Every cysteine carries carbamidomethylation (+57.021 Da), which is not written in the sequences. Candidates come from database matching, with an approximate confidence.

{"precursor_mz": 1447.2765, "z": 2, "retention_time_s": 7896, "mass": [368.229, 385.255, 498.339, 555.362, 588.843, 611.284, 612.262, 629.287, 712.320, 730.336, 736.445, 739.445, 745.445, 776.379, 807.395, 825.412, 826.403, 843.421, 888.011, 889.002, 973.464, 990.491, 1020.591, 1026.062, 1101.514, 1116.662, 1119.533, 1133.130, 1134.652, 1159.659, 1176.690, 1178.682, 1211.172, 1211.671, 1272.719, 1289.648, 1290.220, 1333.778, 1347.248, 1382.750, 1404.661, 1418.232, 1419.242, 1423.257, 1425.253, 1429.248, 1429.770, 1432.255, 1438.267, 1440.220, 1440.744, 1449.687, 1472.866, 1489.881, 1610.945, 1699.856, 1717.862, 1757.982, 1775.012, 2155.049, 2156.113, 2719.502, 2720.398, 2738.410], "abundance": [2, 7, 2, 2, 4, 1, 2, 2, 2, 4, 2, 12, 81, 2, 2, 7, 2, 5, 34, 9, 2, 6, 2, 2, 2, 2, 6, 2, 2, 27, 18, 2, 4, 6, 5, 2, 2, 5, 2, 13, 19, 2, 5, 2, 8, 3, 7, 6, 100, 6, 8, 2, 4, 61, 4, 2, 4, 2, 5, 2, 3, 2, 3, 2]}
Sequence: EANASGVTLFEGLDSILPPSRPSGLPLR, probability 0.99
PTMs: none
Molecular formula: C128H209N35O41
Calculated mass: 2892.5345 Da
Intensity explained: 82%
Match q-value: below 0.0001
Stretches of unproven order: A2-N3, A4-S5, G6-V7, G12-L13, S15-L17, P18-R21, P22-S23, P26-R28
Assignments: {"368.229": "y3-NH3", "385.255": "y3", "498.339": "y4", "555.362": "y5", "611.284": "b7-H2O", "612.262": "b7-NH3", "629.287": "b7", "712.320": "b8-H2O", "730.336": "b8", "736.445": "y14-H2O++", "739.445": "y7", "745.445": "y14++", "825.412": "b9-H2O", "843.421": "b9", "888.011": "y17++", "973.464": "b10-NH3", "990.491": "b10", "1026.062": "y19++", "1101.514": "b11-H2O", "1119.533": "b11", "1133.130": "y21++", "1159.659": "y11-NH3", "1176.690": "y11", "1211.172": "y23++", "1211.671": "y23++ isotope", "1289.648": "b13", "1290.220": "y25++", "1382.750": "y27++", "1404.661": "b14", "1438.267": "p-H2O++", "1472.866": "y14-NH3", "1489.881": "y14", "1699.856": "b17-H2O", "1717.862": "b17", "1757.982": "y17-NH3", "1775.012": "y17"}

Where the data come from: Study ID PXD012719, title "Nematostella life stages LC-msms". Sample organism: Nematostella vectensis. Enzyme: trypsin. Instrument used: Q Exactive. Fragmentation used: HCD.